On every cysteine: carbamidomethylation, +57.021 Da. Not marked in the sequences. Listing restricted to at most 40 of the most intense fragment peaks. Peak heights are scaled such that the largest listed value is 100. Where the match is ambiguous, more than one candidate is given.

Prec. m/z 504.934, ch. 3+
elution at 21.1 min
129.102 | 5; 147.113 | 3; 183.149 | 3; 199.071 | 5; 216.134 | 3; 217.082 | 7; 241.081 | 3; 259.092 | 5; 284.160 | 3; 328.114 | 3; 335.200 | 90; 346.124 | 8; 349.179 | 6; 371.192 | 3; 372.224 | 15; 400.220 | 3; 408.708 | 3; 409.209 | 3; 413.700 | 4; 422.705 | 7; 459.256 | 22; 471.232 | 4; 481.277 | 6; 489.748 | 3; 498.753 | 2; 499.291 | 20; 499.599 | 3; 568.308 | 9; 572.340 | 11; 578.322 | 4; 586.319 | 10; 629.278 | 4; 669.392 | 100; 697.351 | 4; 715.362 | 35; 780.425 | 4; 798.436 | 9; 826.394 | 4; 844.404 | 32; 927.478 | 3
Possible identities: {"KSPSVSEEPLSPQK": "firm"}
Modifications: none; Molecular formula: C65H109N17O24; Observed mass: 1511.780 Da
Peaks accounted for:
y1-H2O: 129.10
y1: 147.11
internal SE-H2O: 199.07
b2: 216.13
internal SE: 217.08
internal EE-H2O: 241.08
internal EE: 259.09
internal PSV: 284.16
internal SEE-H2O: 328.11
y6(2+): 335.20
internal SEE: 346.12
b7-H2O(2+): 349.18
internal SPSV: 371.19
y3: 372.22
b4: 400.22
b8-H2O(2+): 413.70
b8(2+): 422.71
y4: 459.26
b9(2+): 471.23
b5-H2O: 481.28
y9-H2O(2+): 498.75
b5: 499.29
b6-H2O: 568.31
y5: 572.34
b6: 586.32
internal PSVSEE: 629.28
y6: 669.39
b7-H2O: 697.35
b7: 715.36
y7-H2O: 780.43
y7: 798.44
b8-H2O: 826.39
b8: 844.40
y8: 927.48

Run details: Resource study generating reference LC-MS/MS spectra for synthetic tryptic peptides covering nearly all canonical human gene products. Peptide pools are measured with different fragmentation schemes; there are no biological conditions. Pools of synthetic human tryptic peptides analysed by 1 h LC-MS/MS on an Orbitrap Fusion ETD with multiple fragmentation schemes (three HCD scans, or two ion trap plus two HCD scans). Conditions of this sample: run type: standard. Spectra were acquired by HCD fragmentation. Sample: chemically synthesised peptides.